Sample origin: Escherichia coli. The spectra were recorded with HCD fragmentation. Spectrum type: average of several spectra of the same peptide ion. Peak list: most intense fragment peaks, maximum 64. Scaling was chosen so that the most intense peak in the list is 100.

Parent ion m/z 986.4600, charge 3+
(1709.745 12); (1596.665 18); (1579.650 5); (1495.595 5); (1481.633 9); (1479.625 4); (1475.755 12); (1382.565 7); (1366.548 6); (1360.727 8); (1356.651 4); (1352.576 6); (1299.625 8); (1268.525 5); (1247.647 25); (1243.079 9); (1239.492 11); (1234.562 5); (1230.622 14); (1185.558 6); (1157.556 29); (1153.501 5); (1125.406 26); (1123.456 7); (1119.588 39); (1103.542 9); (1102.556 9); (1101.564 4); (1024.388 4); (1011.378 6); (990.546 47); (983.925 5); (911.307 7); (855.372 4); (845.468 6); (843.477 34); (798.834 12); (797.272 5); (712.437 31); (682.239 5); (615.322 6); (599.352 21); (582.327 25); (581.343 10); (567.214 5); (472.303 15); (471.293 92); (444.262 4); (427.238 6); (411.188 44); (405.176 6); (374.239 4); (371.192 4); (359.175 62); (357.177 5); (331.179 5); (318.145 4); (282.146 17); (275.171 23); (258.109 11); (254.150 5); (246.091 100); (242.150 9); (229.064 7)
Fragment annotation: y3 275.171, y4 374.239, y5 471.293, y6 599.352, y7 712.437, y8 843.477, y9 990.546, y10 1119.588, y11 1247.647, y12 1360.727, y13 1475.755, y25^2 1356.651, b2 246.091, b3 359.175, b11 1153.501, b12 1268.525, y6-NH3 582.327, y10-NH3 1102.556, y11-NH3 1230.622, y11-H2O^2 615.322, y23-H2O^2 1234.562, b2-NH3 229.064, b15-H2O 1579.650, a3 331.179, int(IQ) 242.150, int(PVG) 254.150, int(QE) 258.109, int(DIQ) 357.177, int(IQE) 371.192, int(QEF) 405.176, y5 M+1 472.303, y10-NH3 M+1 1103.542
Candidates, best first: {"MNIIN[Deamidated]GGEHADN[Deamidated]N[Deamidated]VDIQEFMIQPVGAK": "99%"}
Modified residues: deamidation on N5, deamidation on N12 and deamidation on N13 | Monoisotopic mass: 2956.3583 Da | Backbone bonds with an ion: 15 of 26 | From protein: Enolase (eno, P0A6P9) | Residues: 151-177 | Residues whose order the peaks leave open: M1-N2, I4-D11, N13-V14, G25-K27